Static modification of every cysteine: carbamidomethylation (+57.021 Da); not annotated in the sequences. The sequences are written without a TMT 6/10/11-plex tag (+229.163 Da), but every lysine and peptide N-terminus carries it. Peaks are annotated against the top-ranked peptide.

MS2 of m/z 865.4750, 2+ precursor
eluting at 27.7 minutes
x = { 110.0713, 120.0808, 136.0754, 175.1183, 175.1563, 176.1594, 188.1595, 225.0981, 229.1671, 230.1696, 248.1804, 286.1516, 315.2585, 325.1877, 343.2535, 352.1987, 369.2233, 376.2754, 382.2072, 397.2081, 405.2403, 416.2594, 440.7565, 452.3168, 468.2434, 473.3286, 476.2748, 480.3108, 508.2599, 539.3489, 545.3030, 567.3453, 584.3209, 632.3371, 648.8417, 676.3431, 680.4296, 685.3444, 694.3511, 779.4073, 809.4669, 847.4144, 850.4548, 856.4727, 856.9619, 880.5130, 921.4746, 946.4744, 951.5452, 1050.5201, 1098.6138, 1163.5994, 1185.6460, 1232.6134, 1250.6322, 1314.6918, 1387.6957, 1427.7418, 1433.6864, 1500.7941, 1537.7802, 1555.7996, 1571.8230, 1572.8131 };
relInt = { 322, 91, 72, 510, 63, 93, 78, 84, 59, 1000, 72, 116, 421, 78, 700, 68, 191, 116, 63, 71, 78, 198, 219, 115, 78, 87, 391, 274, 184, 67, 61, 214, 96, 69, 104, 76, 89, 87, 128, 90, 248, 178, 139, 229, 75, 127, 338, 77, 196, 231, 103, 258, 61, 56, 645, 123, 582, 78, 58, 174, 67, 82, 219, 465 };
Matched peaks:
| m/z | ion |
|---|---|
| 110.07 | immonium H |
| 120.08 | immonium F |
| 175.12 | y1 |
| 225.10 | int. HS |
| 230.17 | whole tag |
| 286.15 | y2-NH3 |
| 315.26 | a1 |
| 343.25 | b1 |
| 416.26 | y3 |
| 440.76 | b6++ |
| 452.32 | a2 |
| 476.27 | b7++ |
| 480.31 | b2 |
| 539.35 | a3 |
| 545.30 | y4 |
| 567.35 | b3 |
| 584.32 | b9-H2O++ |
| 632.34 | y5 |
| 648.84 | b10-H2O++ |
| 680.43 | b4 |
| 685.34 | y12-H2O++ |
| 694.35 | y12++ |
| 779.41 | y6 |
| 809.47 | b5 |
| 850.45 | y7 |
| 856.47 | p-H2O++ |
| 856.96 | p-NH3++ |
| 880.51 | b6 |
| 921.47 | y8 |
| 951.55 | b7 |
| 1050.52 | y9 |
| 1098.61 | b8 |
| 1163.60 | y10 |
| 1185.65 | b9 |
| 1232.61 | y11-H2O |
| 1250.63 | y11 |
| 1314.69 | b10 |
| 1387.70 | y12 |
Top candidate: LHSLEAAFSELQR
Certainty: 0.99
Mods: only the fixed ones
Formula: C74[13C]4H125N20[15N]O23
Precursor error: -0.4 ppm
Matched intensity: 75%
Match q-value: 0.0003
Precursor neutral mass: 1728.935 Da
Order taken from the database: L11-Q12

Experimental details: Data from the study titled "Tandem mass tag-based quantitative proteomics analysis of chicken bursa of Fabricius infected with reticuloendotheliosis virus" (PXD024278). The biological material was derived from Gallus gallus. Experimental condition: strain: specific-pathogen-free chicken; material: bursa of Fabricius; fraction: 8. Digested with trypsin. Precursors were fragmented using HCD; instrument: Q Exactive Plus.